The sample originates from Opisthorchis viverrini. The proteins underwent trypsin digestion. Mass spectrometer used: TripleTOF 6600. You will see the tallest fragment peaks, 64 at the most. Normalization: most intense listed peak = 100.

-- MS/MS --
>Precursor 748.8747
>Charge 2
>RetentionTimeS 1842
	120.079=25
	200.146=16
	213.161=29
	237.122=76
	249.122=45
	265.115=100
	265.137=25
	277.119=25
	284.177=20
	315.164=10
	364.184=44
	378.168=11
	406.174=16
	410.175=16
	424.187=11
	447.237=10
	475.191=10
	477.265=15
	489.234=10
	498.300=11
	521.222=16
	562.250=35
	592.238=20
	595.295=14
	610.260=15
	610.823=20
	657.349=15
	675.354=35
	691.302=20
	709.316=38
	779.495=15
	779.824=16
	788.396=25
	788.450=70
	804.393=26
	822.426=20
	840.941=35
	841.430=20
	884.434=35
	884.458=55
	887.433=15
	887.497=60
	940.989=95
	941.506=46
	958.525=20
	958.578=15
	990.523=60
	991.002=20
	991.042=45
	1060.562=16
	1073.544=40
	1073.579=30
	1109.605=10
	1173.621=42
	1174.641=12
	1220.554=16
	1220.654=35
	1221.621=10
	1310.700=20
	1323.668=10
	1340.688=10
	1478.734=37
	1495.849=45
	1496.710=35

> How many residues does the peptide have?
12 amino acid residues.

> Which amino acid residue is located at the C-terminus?
Lysine (K)

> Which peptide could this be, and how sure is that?
- EFFDAVIIDYHK, probability 99%

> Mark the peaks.
ion	m/z
y7+	887.497
y8-NH3+	941.506
a2+	249.122
b6+	709.316
y5+	675.354
y10+	1220.654
y9+	1073.579
b7-H2O+	804.393
F immonium	120.079
b2+	277.119
b5-H2O+	592.238
b6-H2O+	691.302
y2+	284.177
y10++	610.823
y8+	958.525
b3-H2O+	406.174
int FFD	410.175
b5+	610.260
y5-H2O+	657.349
b3+	424.187
y3+	447.237

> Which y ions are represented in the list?
y2, y3, y5, y7, y8, y9 and y10.